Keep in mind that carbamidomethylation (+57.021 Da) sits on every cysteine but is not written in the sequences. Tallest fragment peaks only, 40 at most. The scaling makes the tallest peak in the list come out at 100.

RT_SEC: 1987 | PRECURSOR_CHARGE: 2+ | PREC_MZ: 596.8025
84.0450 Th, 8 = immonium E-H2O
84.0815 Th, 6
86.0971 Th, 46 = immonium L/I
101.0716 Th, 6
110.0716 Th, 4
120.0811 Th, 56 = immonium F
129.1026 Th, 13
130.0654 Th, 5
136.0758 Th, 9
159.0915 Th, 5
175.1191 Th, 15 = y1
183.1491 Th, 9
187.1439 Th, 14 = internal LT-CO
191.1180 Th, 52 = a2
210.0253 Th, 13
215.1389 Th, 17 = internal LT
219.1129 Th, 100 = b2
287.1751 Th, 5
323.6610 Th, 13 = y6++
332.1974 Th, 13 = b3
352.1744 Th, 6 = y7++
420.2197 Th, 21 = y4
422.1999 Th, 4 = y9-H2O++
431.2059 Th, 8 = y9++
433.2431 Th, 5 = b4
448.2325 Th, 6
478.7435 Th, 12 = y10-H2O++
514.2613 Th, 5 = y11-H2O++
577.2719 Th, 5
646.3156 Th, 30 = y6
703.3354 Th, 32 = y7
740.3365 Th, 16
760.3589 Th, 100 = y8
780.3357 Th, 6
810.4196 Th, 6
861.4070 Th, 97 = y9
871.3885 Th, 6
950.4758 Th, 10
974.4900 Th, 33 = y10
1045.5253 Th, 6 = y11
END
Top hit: FALTGGPEGSTR
Confidence: 99%
Alternatives: n/a
Modifications: none | Chemical formula: C51H81N15O18 | Calculated mass: 1191.5884 Da | Intensity explained: 84% | Bonds covered: 8 of 11 | From protein: SCP2 domain-containing protein (FRAAL5608, Q0RE70) | Position in protein: 65-76 | Species: Frankia alni | Neutral mass: 1191.590 Da | Residues whose order the peaks leave open: P7-E8, G9-T11

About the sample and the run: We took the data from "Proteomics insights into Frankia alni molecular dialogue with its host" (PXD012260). This sample is of Frankia alni ACN14a origin. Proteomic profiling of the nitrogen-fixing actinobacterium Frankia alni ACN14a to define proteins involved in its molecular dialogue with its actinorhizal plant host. Sample conditions: strain: ACN14a. The protease here was trypsin. Instrument | Q Exactive.